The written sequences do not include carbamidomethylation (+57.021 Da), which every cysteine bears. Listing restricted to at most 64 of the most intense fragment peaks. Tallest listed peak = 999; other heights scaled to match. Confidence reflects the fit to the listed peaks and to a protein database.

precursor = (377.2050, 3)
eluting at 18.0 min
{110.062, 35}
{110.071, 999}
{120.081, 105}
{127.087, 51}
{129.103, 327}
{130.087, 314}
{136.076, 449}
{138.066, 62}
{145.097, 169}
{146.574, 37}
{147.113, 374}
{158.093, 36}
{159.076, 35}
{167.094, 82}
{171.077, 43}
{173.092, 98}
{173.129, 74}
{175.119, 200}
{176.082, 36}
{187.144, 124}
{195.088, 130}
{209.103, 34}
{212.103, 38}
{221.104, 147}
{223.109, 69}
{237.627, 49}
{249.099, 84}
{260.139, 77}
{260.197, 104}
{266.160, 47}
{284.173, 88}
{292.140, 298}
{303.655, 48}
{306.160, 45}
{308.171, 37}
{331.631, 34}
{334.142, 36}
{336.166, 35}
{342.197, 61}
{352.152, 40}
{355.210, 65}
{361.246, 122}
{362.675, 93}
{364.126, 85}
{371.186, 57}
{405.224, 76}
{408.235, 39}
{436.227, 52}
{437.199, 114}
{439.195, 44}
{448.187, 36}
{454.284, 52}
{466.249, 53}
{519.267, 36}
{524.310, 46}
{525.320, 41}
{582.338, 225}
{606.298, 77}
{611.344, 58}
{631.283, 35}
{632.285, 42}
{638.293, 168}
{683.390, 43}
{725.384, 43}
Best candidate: PGHLNSYTIK (99%)
PTMs: none | Chemical formula: C51H80N14O15 | Precursor mass error: +0.4 ppm | Share of listed intensity explained: 56% | Bonds covered: 7 of 9 | From protein: Fibronectin (FN1, P02751) | Species: Homo sapiens | Neutral mass: 1128.593 Da | Order not shown by the fragments: P1-H3
Assigned peaks: y1 at 147.113, y2 at 260.197, y3 at 361.246, y4 at 524.310, y5 at 611.344, y6 at 725.384, b3 at 292.140, b3++ at 146.574, b4 at 405.224, b5 at 519.267, b5++ at 260.139, b6 at 606.298, b6++ at 303.655, y1-H2O at 129.103, y1-NH3 at 130.087, a2 at 127.087, int(GH-CO) at 167.094, int(GH) at 195.088, int(GHL) at 308.171, int(SYT-H2O) at 334.142, int(SYT) at 352.152, imm. H at 110.071, imm. Y at 136.076

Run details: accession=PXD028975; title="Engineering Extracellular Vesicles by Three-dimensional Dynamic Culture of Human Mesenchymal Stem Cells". Sample source (organism): Homo sapiens. Experimental condition: strain: primary bone marrow mesenchymal stem cells; material: extracellular vesicles from conditioned medium; treatment: 3D dynamic aggregate culture; medium: alpha-MEM with 10% EV-depleted fetal bovine serum; extract: PEG precipitation, S-trap digest, high pH reversed-phase fractionation. Protease for the digest: trypsin. The instrument was Q Exactive HF.